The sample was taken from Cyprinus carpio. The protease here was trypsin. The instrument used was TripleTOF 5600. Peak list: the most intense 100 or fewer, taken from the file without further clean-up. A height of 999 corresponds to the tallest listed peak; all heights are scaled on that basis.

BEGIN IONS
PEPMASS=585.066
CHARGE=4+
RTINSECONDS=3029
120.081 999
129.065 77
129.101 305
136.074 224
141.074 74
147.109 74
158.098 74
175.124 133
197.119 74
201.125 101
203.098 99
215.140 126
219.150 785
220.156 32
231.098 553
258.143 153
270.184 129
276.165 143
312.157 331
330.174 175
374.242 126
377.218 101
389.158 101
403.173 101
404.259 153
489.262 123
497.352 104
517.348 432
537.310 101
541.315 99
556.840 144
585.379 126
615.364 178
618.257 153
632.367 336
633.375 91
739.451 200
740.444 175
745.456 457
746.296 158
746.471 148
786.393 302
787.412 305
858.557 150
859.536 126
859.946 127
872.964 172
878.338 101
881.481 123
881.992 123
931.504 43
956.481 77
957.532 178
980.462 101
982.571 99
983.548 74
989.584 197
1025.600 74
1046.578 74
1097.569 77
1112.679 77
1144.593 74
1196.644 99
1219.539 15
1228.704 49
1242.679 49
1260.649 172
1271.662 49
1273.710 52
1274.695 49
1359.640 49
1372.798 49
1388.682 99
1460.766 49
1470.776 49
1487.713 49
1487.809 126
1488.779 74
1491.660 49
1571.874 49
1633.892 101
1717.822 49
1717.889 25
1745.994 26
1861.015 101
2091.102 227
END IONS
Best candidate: FVTEVQYDKDGRVIVVDVQK
Confidence: highly likely
Modified residues: none
Calculated mass: 2336.2376 Da
Bond coverage: 7 of 19
Neutral mass: 2336.235 Da
Peak identities: immonium F 120.081; y1-H2O 129.101; immonium Y 136.074; a2 219.150; a2 M+1 220.156; y2-NH3 258.143; y3 374.242; y4 489.262; y10^2 556.840; y15-NH3^2 872.964; y15^2 881.481; y10 1112.679; y14 1633.892; y16 1861.015; y18 2091.102